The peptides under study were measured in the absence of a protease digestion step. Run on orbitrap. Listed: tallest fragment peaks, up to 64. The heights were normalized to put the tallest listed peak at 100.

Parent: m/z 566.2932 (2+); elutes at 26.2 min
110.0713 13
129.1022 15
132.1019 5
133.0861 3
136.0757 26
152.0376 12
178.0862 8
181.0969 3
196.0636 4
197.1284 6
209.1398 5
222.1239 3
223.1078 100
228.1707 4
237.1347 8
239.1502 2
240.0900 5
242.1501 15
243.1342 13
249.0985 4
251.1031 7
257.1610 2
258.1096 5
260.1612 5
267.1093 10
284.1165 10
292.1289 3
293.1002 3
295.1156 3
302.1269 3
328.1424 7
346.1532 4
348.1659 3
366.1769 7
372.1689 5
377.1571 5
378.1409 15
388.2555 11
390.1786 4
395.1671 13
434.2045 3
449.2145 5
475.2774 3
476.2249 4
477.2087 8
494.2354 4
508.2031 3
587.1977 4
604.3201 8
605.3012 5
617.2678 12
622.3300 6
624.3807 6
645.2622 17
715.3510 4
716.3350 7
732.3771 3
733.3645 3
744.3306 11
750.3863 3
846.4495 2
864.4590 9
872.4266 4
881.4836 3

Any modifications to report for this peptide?
No, none to report.

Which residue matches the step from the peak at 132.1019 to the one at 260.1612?
Delta = 128.0593; match: glutamine (Q) (residue mass 128.0586).

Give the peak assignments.
y1+ at 132.1019 | y2+ at 260.1612 | y3+ at 388.2555 | y5+ at 624.3807 | y7+ at 881.4836 | b2+ at 251.1031 | b4+ at 508.2031 | b5+ at 645.2622 | b6+ at 744.3306 | b7+ at 872.4266 | y2-H2O+ at 242.1501 | y2-NH3+ at 243.1342 | y7-NH3+ at 864.4590 | a2+ at 223.1078 | a5+ at 617.2678 | a6+ at 716.3350 | internal HV-CO at 209.1398 | internal VK at 228.1707 | internal HV at 237.1347 | internal EH-H2O at 249.0985 | internal KQ at 257.1610 | internal QE at 258.1096 | internal EH at 267.1093 | internal YQ at 292.1289 | internal EHV-H2O at 348.1659 | internal EHV at 366.1769 | internal QEH-H2O at 377.1571 | internal QEH at 395.1671 | internal QEHV at 494.2354 | immonium H at 110.0713 | immonium Y at 136.0757

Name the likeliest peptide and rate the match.
SYQEHVKQL
Confidence: 99%

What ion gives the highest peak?
Peak m/z 223.1078 -> a2+: the first 2 residues (SY), charge 1+, minus CO.

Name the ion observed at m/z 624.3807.
mz=624.3807; ion=y5+; description=the last 5 residues (HVKQL), charge 1+